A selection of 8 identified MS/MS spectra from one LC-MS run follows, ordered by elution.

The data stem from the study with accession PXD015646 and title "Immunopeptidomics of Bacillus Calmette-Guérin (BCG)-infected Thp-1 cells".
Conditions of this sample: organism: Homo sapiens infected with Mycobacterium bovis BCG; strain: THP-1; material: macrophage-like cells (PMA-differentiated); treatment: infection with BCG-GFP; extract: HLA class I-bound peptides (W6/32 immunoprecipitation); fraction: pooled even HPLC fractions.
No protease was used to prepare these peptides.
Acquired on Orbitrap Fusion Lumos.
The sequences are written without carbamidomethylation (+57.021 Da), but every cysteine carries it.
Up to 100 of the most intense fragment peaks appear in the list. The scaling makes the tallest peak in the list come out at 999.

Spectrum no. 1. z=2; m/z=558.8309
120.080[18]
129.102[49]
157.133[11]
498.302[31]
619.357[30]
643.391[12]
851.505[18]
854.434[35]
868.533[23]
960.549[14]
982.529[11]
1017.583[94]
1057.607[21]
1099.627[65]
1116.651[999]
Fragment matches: 619.357 (y5), 960.549 (y8 +LID), 498.302 (b4), 868.533 (b7 +TLR), 851.505 (b7-NH3), 1116.651 (precursor)
Match: RLIDTLRMV
Confidence in the match: probable, 90%
Modifications: none | Error: -1.1 ppm | Protein match: 26S proteasome non-ATPase regulatory subunit 12 (PSMD12, O00232) | Position in protein: 123-131 | Measured neutral mass: 1115.647 Da | Residues the ladder does not order: L2-D4, T5-R7, M8-V9

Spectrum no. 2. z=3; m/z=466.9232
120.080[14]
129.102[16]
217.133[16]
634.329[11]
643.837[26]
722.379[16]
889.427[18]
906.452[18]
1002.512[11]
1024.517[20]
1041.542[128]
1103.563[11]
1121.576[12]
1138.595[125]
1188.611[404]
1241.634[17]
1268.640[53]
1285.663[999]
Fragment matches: 722.379 (y6), 1041.542 (y8 +YR), 1188.611 (y9 +F), 1285.663 (y10 +P), 1024.517 (y8-NH3), 1268.640 (y10-NH3), 634.329 (y10-H2O++), 1002.512 (b8-NH3), 120.080 (Imm-F)
Match: IPFYRGERITF
Confidence in the match: probable, 90%
Modifications: none | Error: +1.6 ppm | Measured neutral mass: 1397.748 Da | Residues the ladder does not order: Y4-R5, G6-F11

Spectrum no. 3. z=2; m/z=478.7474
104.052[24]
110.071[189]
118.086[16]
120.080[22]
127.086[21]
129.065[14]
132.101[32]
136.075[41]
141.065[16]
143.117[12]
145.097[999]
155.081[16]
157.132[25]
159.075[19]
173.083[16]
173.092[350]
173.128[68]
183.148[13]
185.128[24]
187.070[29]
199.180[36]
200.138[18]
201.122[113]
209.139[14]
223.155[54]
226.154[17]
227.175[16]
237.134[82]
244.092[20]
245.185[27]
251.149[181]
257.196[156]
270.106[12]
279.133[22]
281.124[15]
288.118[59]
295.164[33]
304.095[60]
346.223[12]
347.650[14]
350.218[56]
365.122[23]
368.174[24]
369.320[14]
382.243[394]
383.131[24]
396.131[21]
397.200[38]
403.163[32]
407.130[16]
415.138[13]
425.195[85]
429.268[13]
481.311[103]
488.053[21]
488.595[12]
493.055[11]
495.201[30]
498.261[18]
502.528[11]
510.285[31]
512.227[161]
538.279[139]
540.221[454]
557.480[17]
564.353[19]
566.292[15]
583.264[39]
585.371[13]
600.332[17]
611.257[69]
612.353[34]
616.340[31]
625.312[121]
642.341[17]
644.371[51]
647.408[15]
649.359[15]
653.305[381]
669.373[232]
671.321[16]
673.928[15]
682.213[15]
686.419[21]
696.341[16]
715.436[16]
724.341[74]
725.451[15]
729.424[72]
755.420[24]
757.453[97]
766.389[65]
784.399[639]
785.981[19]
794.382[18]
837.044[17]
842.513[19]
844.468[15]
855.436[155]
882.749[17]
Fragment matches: 132.101 (y1 +L), 245.185 (y2 +L), 382.243 (y3 +H), 481.311 (y4 +V), 612.353 (y5 +M), 669.373 (y6 +G), 784.399 (y7 +D), 855.436 (y8 +A), 173.092 (b2 +TA), 288.118 (b3 +D), 227.175 (y2-H2O), 766.389 (y7-H2O), 155.081 (b2-H2O), 270.106 (b3-H2O), 347.650 (b7-H2O++), 145.097 (a2), 159.075 (internal-AD-CO), 187.070 (internal-AD), 209.139 (internal-VH-CO), 223.155 (internal-HL-CO), 237.134 (internal-VH), 244.092 (internal-ADG), 251.149 (internal-HL), 304.095 (internal-DGM), 350.218 (internal-VHL), 368.174 (internal-MVH), 403.163 (internal-DGMV), 425.195 (internal-GMVH), 104.052 (Imm-M), 110.071 (Imm-H)
Match: TADGMVHLL
Confidence in the match: secure, 99%
Modifications: none | Error: +0.6 ppm | Protein match: Acyl-coenzyme A diphosphatase NUDT19 (NUDT19, A8MXV4) | Position in protein: 298-306 | Measured neutral mass: 955.480 Da | Residues the ladder does not order: none

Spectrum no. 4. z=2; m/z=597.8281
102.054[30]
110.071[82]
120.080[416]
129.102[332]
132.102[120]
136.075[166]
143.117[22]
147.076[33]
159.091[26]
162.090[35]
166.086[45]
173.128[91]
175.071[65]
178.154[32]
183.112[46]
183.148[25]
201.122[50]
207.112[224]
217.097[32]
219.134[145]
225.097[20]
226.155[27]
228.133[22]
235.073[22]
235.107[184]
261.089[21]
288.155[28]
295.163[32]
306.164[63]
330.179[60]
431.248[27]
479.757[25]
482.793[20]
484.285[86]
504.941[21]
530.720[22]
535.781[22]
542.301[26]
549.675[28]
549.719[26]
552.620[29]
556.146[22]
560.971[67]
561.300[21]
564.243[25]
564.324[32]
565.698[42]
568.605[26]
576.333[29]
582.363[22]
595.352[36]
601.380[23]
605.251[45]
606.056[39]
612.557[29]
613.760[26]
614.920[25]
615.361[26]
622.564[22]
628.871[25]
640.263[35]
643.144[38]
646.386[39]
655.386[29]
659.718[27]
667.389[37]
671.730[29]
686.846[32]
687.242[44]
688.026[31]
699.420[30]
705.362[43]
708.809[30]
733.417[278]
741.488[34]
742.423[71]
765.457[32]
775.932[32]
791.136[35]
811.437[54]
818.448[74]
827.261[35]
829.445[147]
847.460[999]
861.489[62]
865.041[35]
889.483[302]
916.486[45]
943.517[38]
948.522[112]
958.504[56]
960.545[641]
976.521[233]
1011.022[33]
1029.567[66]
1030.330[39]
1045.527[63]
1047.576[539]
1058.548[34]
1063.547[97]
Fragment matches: 132.102 (y1 +L), 219.134 (y2 +S), 306.164 (y3 +S), 646.386 (y6 +RLA), 733.417 (y7 +S), 847.460 (y8 +N), 960.545 (y9 +I), 1047.576 (y10 +S), 235.107 (b2 +FS), 705.362 (b6), 818.448 (b7 +L), 889.483 (b8 +A), 976.521 (b9 +S), 1063.547 (b10 +S), 201.122 (y2-H2O), 288.155 (y3-H2O), 829.445 (y8-H2O), 943.517 (y9-NH3), 1029.567 (y10-H2O), 217.097 (b2-H2O), 330.179 (b3-H2O), 958.504 (b9-H2O), 479.757 (b9-H2O++), 207.112 (a2), 861.489 (a8), 948.522 (a9), 147.076 (internal-SS-CO), 175.071 (internal-SS), 228.133 (internal-IN), 120.080 (Imm-F)
Match: FSINSRLASSL
Confidence in the match: secure, 99%
Modifications: none | Error: +1.0 ppm | Protein match: Dual specificity protein phosphatase CDC14A (CDC14A, Q9UNH5) | Position in protein: 475-485 | Measured neutral mass: 1193.642 Da | Residues the ladder does not order: none

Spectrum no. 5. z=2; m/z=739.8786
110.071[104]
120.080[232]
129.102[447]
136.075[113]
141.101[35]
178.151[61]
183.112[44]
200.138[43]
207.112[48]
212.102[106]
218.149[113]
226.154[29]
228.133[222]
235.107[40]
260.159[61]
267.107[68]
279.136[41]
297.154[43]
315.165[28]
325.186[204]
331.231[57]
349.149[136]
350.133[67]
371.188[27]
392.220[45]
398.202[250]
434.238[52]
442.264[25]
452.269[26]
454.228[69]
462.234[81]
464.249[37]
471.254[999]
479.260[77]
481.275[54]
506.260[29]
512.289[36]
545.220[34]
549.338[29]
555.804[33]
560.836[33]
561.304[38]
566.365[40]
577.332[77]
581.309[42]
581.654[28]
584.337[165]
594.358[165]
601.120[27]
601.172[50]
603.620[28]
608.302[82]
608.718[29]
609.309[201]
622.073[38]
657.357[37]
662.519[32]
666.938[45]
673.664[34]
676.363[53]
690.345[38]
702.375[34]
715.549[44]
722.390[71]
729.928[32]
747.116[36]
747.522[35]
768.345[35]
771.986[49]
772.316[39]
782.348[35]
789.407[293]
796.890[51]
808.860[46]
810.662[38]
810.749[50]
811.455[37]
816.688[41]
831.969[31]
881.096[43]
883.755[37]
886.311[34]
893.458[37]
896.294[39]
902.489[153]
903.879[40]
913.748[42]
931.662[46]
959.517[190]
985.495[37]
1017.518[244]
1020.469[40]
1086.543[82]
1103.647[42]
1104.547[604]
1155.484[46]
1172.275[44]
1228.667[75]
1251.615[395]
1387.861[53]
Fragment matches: 218.149 (y2 +KA), 331.231 (y3 +L), 702.375 (y6 +NQE), 789.407 (y7 +S), 902.489 (y8 +L), 1017.518 (y9 +D), 1104.547 (y10 +S), 1251.615 (y11 +F), 228.133 (b3 +AGV), 462.234 (b5 +FS), 690.345 (b7 +DL), 442.264 (y4-H2O), 1086.543 (y10-H2O), 200.138 (a3), 434.238 (a5), 297.154 (internal-LSN-H2O), 315.165 (internal-LSN), 350.133 (internal-FSD), 371.188 (internal-QEL), 120.080 (Imm-F)
Match: AGVFSDLSNQELKA
Confidence in the match: secure, 99%
Modifications: none | Error: +0.9 ppm | Protein match: Diamine oxidase [copper-containing] (AOC1, P19801) | Position in protein: 30-43 | Measured neutral mass: 1477.743 Da | Residues the ladder does not order: A1-V3, N9-E11, K13-A14

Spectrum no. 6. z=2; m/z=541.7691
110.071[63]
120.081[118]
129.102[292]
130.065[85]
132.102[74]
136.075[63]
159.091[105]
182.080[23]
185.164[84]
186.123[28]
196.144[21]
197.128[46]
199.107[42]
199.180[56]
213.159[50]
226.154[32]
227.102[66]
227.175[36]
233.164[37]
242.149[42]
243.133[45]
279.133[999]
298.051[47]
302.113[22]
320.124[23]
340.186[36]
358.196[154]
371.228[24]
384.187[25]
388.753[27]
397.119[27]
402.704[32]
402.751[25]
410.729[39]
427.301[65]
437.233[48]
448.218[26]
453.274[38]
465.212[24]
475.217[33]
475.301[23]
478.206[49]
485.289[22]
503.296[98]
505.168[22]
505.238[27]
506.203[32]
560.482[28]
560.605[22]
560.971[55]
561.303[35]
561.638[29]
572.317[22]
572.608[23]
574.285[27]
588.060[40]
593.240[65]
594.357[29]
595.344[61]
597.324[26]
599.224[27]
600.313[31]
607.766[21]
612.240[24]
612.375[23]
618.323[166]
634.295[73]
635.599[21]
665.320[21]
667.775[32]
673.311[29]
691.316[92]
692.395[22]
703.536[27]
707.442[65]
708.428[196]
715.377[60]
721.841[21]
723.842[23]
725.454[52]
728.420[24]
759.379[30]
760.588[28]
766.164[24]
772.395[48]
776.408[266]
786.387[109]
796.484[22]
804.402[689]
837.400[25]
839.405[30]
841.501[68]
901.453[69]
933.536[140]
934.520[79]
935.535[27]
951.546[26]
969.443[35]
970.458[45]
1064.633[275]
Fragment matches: 182.080 (y1 +Y), 279.133 (y2 +P), 465.212 (y3 +W), 969.443 (y8), 503.296 (b5), 618.323 (b6 +D), 804.402 (b7 +W), 402.704 (b7++), 901.453 (b8 +P), 485.289 (b5-H2O), 600.313 (b6-H2O), 786.387 (b7-H2O), 475.301 (a5), 776.408 (a7), 320.124 (internal-GFD), 448.218 (internal-KGFD), 506.203 (internal-GFDW), 120.081 (Imm-F), 136.075 (Imm-Y), 159.091 (Imm-W)
Match: LGKGFDWPY
Confidence in the match: secure, 99%
Modifications: none | Error: +0.3 ppm | Protein match: Galactocerebrosidase (GALC, P54803) | Position in protein: 157-165 | Measured neutral mass: 1081.524 Da | Residues the ladder does not order: G2-F5

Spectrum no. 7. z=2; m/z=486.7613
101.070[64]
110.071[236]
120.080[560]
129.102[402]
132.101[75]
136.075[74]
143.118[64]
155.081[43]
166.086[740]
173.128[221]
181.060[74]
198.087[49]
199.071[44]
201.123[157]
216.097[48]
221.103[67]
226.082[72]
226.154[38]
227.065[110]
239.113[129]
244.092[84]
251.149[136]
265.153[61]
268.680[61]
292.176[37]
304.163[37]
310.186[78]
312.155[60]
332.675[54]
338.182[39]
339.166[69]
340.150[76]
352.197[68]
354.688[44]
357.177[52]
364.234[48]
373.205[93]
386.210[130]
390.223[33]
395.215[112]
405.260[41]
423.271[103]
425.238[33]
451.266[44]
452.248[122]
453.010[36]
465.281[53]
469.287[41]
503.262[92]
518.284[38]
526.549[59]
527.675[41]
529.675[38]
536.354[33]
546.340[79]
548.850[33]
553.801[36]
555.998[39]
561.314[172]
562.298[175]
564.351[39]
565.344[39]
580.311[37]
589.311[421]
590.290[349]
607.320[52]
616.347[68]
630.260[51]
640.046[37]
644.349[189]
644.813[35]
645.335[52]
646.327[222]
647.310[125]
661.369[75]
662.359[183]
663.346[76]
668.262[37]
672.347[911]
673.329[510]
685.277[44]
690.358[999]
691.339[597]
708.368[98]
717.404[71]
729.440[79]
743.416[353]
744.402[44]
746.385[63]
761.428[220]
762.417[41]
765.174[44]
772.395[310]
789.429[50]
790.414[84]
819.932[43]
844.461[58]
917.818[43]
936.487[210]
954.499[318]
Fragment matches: 166.086 (y1 +F), 265.153 (y2 +V), 503.262 (y4 +HT), 616.347 (y5 +L), 729.440 (y6 +L), 844.461 (y7 +D), 244.092 (b2 +QD), 357.177 (b3 +L), 607.320 (b5 +LH), 304.163 (b5++), 708.368 (b6 +T), 354.688 (b6++), 226.082 (b2-H2O), 227.065 (b2-NH3), 339.166 (b3-H2O), 340.150 (b3-NH3), 452.248 (b4-H2O), 589.311 (b5-H2O), 590.290 (b5-NH3), 690.358 (b6-H2O), 691.339 (b6-NH3), 789.429 (b7-H2O), 790.414 (b7-NH3), 395.215 (b7-H2O++), 101.070 (a1), 216.097 (a2), 173.128 (internal-TV-CO), 201.123 (internal-TV), 221.103 (internal-HT-H2O), 239.113 (internal-HT), 251.149 (internal-LH), 338.182 (internal-HTV), 352.197 (internal-LHT), 364.234 (internal-LLH), 451.266 (internal-LHTV), 465.281 (internal-LLHT), 110.071 (Imm-H), 120.080 (Imm-F)
Match: QDLLHTVF
Confidence in the match: secure, 99%
Modifications: none | Error: +0.4 ppm | Protein match: Nicotinamide phosphoribosyltransferase (NAMPT, P43490) | Position in protein: 455-462 | Measured neutral mass: 971.508 Da | Residues the ladder does not order: none

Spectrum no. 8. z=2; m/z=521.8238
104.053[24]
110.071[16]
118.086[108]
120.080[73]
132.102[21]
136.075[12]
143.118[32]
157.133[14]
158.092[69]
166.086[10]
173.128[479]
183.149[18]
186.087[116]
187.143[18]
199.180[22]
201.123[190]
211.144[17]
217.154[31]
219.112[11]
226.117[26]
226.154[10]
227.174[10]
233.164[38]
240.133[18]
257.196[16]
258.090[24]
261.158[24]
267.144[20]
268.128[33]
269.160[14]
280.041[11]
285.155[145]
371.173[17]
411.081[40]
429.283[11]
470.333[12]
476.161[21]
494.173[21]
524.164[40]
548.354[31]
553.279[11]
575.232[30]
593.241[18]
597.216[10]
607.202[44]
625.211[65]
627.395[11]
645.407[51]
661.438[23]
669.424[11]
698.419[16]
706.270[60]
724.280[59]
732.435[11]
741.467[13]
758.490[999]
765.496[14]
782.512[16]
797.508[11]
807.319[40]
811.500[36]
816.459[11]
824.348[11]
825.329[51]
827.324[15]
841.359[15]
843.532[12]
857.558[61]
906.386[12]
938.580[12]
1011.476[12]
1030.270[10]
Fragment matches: 132.102 (y1 +L), 548.354 (y4 +FLR), 661.438 (y5 +L), 758.490 (y6 +P), 857.558 (y7 +V), 429.283 (y7++), 186.087 (b2 +NA), 285.155 (b3 +V), 741.467 (y6-NH3), 267.144 (b3-H2O), 268.128 (b3-NH3), 158.092 (a2), 183.149 (internal-PL-CO), 211.144 (internal-PL), 233.164 (internal-LF-CO), 261.158 (internal-LF), 627.395 (internal-PLFLR), 120.080 (Imm-F)
Match: NAVPLFLRL
Confidence in the match: secure, 99%
Modifications: none | Error: -0.4 ppm | Measured neutral mass: 1041.633 Da | Residues the ladder does not order: N1-A2, F6-R8